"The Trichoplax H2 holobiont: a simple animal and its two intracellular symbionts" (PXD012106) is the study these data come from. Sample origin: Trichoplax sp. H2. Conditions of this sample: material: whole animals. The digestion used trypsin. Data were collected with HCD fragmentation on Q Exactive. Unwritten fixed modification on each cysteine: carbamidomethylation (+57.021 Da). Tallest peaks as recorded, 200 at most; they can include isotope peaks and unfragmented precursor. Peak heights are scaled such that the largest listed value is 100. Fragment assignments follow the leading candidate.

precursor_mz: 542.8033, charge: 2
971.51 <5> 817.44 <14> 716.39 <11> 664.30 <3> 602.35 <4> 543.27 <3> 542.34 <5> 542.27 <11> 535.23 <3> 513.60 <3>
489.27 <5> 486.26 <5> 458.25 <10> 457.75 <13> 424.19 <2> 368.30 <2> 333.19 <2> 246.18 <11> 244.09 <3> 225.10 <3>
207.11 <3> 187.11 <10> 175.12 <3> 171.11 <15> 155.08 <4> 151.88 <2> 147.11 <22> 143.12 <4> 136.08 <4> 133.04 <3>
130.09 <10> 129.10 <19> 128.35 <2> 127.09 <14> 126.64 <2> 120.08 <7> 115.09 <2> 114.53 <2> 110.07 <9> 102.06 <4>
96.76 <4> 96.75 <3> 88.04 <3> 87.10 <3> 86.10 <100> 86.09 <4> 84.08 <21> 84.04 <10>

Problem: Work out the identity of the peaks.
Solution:
ion	m/z
y1 +K	147.11
y2 +V	246.18
y4 +NE	489.27
y5 +I	602.35
y6 +N	716.39
y7 +T	817.44
y8^2 +P	457.75
y9 +G	971.51
y9^2	486.26
b2 +IG	171.11
y1-H2O	129.10
y1-NH3	130.09
a2	143.12
internal GP-CO	127.09
internal GP	155.08
internal NE	244.09
imm E-H2O	84.04
imm K-NH3	84.08
imm L/I	86.10
imm E	102.06
imm L/I isotope	87.10
y8^2 isotope	458.25

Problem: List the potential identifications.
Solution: IGPTNINEVK
Certainty: confident
Alternatives: none